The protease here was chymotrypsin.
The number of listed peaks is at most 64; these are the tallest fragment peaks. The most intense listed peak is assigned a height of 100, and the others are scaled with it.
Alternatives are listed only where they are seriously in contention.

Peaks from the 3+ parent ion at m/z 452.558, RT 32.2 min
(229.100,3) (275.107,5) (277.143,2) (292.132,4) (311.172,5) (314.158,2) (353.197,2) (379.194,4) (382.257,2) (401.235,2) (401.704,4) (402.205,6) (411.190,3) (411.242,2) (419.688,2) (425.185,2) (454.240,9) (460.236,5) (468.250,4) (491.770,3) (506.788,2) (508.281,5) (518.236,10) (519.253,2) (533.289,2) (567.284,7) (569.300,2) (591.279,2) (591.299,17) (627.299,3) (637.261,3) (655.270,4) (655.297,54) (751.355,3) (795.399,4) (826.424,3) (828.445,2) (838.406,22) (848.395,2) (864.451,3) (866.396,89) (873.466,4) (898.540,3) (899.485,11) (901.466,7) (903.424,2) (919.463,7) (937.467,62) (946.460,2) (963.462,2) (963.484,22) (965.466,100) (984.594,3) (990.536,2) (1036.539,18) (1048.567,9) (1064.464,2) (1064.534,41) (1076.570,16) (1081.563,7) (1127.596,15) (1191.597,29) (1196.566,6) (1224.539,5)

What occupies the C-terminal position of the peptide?
L/I = leucine or isoleucine.

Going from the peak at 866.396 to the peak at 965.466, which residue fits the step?
Gap of 99.070 observed, consistent with residue mass 99.068 for valine (V).

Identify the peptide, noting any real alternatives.
RVM(ox)DHPNVVC(cam)L
Confidence in the match: 99%

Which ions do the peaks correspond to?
[(965.47, "b8"), (866.40, "b7"), (937.47, "a8"), (655.30, "b5"), (1064.53, "b9"), (1036.54, "a9"), (591.30, "b5-64"), (518.24, "b4"), (454.24, "b4-64"), (901.47, "b8-64"), (1196.57, "a10"), (1224.54, "b10"), (311.17, "PNV internal"), (292.13, "y2"), (627.30, "a5"), (591.28, "y10-18^2"), (848.40, "b7-18"), (425.19, "b7-17^2")]

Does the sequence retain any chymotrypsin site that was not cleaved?
No missed cleavages.

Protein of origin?
Shaggy-related protein kinase eta (ASK7, Q39011), residues 86 to 96 (other genes whose proteins hold it: 3).